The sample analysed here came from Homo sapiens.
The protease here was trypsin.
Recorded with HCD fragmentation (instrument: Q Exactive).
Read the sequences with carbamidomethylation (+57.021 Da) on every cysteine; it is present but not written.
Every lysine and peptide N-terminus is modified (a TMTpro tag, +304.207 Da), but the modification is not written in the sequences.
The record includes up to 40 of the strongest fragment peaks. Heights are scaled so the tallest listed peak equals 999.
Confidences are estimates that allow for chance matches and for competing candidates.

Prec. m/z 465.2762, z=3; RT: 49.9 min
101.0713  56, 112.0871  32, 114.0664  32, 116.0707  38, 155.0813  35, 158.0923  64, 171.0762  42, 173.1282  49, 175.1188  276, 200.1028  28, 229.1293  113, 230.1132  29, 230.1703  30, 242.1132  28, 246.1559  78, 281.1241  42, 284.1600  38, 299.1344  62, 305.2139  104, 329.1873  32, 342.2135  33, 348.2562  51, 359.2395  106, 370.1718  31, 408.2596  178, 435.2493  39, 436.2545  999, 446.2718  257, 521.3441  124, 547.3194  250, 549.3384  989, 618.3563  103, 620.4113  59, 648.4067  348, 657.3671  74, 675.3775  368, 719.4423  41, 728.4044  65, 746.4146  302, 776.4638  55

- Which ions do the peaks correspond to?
  175.1188 [y(1) +R], 246.1559 [y(2) +A], 359.2395 [y(3) +I], 446.2718 [y(4) +S], 547.3194 [y(5) +T], 618.3563 [y(6) +A], 675.3775 [y(7) +G], 746.4146 [y(8) +A], 436.2545 [b(1) +M], 549.3384 [b(2) +L], 648.4067 [b(3) +V], 719.4423 [b(4) +A], 776.4638 [b(5) +G], 158.0923 [y(1)-NH3], 229.1293 [y(2)-NH3], 342.2135 [y(3)-NH3], 657.3671 [y(7)-H2O], 329.1873 [y(7)-H2O^2+], 728.4044 [y(8)-H2O], 408.2596 [a(1)], 521.3441 [a(2)], 620.4113 [a(3)], 200.1028 [AGA internal], 230.1132 [GAT internal], 112.0871 [imm(R-NH3)], 305.2139 [intact tag]

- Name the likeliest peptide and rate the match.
  1. MLVAGATSIAR - 99%

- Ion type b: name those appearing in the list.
  b1, b2, b3, b4 and b5.

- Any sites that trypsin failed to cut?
  No.

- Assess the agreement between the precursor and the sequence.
  Theoretical m/z = 465.2767, thus error = -1.1 ppm.